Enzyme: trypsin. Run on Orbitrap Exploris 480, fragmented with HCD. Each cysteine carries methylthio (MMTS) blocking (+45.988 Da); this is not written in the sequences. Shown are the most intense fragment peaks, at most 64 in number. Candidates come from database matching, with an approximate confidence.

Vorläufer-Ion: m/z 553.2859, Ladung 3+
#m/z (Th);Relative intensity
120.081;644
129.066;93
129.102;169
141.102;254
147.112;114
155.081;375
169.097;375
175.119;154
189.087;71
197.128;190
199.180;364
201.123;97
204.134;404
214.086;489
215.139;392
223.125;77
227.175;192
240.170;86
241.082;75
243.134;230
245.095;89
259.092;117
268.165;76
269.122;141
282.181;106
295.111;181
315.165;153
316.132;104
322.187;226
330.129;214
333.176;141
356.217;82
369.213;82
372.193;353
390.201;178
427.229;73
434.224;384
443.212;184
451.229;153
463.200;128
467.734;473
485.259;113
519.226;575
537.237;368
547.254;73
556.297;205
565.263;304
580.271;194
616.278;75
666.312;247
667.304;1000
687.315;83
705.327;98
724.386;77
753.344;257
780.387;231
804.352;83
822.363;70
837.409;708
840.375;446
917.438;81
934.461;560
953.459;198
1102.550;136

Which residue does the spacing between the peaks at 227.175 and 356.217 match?
A difference of 129.042 is observed; it matches glutamate (E), residue mass 129.043.

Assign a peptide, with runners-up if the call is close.
IIEEAPAPGISEEFR
Reliability: 0.99

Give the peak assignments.
y5: 667.304
y7: 837.409
imm F: 120.081
y8: 934.461
y8^2: 467.734
a2: 199.180
y6: 780.387
y2: 322.187
internal EEA: 330.129
b5: 556.297
y4: 580.271
b2: 227.175
internal IEEA: 443.212
y1: 175.119
y3: 451.229
y10: 1102.550
b4: 485.259
b3: 356.217
y8-NH3: 917.438
b7: 724.386
internal PGI: 268.165
Further peaks fit a co-eluting peptide: EIFM[Oxidation]PALSSTMTEGK, 3+, precursor 553.26. Ions: y1 147.112, y2 204.134, b2 243.134, y3 333.176, b3 390.201, y4 434.224, b4 537.237, y5 565.263, y6 666.312, b6 705.327, y7 753.344, y8 840.375, y9 953.459